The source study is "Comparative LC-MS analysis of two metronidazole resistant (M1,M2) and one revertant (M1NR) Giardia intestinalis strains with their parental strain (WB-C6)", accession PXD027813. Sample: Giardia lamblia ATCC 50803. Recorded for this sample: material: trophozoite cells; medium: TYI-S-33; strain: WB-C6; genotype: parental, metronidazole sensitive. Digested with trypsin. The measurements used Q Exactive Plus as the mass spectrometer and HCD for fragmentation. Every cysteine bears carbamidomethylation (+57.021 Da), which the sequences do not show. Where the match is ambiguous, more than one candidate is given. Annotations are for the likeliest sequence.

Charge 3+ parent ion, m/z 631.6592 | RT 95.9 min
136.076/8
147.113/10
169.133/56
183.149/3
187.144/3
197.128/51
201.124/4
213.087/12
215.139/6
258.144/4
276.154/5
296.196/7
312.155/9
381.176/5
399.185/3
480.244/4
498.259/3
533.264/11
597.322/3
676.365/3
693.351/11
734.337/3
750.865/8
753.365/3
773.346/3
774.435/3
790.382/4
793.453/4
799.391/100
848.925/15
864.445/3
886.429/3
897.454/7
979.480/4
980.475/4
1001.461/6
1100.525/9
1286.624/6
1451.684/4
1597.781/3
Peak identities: 147.113 -> y1, 276.154 -> y2, 864.445 -> y7, 1001.461 -> y8, 1100.525 -> y9, 1286.624 -> y11, 693.351 -> y12(2+), 750.865 -> y13(2+), 1597.781 -> y14, 799.391 -> y14(2+), 533.264 -> y14(3+), 848.925 -> y15(2+), 897.454 -> y16(2+), 197.128 -> b2, 296.196 -> b3, 793.453 -> b8, 258.144 -> y2-H2O, 734.337 -> y6-NH3, 790.382 -> y14-H2O(2+), 676.365 -> b7-H2O, 169.133 -> a2, 187.144 -> int. LT-CO, 213.087 -> int. PD, 215.139 -> int. LT, 312.155 -> int. VPD, 399.185 -> int. PDVS, 498.259 -> int. PDVSV, 597.322 -> int. PDVSVV
Candidate: VPVPDVSVVDLTCTLEK + a sodium ion in place of a proton (+21.982 Da) (site open)
How sure: highly likely
Close rivals: none in contention
Observed mass: 1891.956 Da